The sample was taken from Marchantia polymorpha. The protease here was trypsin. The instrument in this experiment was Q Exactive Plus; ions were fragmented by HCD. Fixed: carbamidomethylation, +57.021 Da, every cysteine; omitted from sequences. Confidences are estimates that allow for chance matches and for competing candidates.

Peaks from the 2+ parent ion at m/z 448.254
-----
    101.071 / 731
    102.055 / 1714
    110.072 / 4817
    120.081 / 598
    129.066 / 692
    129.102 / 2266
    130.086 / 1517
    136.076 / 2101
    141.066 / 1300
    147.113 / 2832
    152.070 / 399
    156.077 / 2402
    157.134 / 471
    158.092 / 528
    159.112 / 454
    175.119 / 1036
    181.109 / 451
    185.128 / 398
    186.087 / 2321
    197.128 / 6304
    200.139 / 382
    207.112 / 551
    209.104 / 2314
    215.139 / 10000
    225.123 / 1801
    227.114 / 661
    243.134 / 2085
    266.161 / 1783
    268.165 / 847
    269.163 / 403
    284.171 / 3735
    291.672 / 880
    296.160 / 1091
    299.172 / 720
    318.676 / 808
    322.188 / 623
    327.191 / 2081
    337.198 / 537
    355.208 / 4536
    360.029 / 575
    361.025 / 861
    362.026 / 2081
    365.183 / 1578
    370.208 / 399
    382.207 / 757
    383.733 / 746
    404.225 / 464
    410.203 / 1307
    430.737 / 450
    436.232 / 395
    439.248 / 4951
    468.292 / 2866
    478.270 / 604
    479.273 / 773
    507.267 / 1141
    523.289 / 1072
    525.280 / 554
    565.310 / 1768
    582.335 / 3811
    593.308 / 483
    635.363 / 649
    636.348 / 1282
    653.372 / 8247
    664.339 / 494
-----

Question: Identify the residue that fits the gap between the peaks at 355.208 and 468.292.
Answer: A difference of 113.084 is observed; it matches leucine or isoleucine (L/I), residue mass 113.084.

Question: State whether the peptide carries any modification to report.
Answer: No, there is none to report.

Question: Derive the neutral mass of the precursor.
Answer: The neutral mass is 894.493 Da, from (m/z − 1.00728) × 2.

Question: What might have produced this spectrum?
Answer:
1) ELANIAHK - high

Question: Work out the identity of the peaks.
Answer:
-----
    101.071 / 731 ?
    102.055 / 1714 a1
    110.072 / 4817 immonium H
    120.081 / 598 ?
    129.066 / 692 ?
    129.102 / 2266 y1-H2O
    130.086 / 1517 y1-NH3
    136.076 / 2101 ?
    141.066 / 1300 ?
    147.113 / 2832 y1
    152.070 / 399 ?
    156.077 / 2402 ?
    157.134 / 471 int LA-CO
    158.092 / 528 int AN-CO
    159.112 / 454 ?
    175.119 / 1036 ?
    181.109 / 451 int AH-CO
    185.128 / 398 int LA
    186.087 / 2321 int AN
    197.128 / 6304 ?
    200.139 / 382 ?
    207.112 / 551 ?
    209.104 / 2314 int AH
    215.139 / 10000 a2
    225.123 / 1801 b2-H2O
    227.114 / 661 ?
    243.134 / 2085 b2
    266.161 / 1783 y2-H2O
    268.165 / 847 ?
    269.163 / 403 ?
    284.171 / 3735 y2
    291.672 / 880 y5++
    296.160 / 1091 b3-H2O
    299.172 / 720 int LAN
    318.676 / 808 y6-NH3++
    322.188 / 623 int IAH
    327.191 / 2081 y6++
    337.198 / 537 y3-H2O
    355.208 / 4536 y3
    360.029 / 575 ?
    361.025 / 861 ?
    362.026 / 2081 ?
    365.183 / 1578 ?
    370.208 / 399 int ANIA
    382.207 / 757 ?
    383.733 / 746 y7++
    404.225 / 464 ?
    410.203 / 1307 b4-H2O
    430.737 / 450 ?
    436.232 / 395 int NIAH
    439.248 / 4951 parent-H2O++
    468.292 / 2866 y4
    478.270 / 604 ?
    479.273 / 773 ?
    507.267 / 1141 ?
    523.289 / 1072 b5-H2O
    525.280 / 554 ?
    565.310 / 1768 y5-NH3
    582.335 / 3811 y5
    593.308 / 483 ?
    635.363 / 649 ?
    636.348 / 1282 y6-NH3
    653.372 / 8247 y6
    664.339 / 494 ?
-----

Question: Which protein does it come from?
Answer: Protein phosphatase (AXG93_4225s1020, A0A176WRR0), residues 432 to 439.

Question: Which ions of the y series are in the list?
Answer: y1, y2, y3, y4, y5, y6 and y7.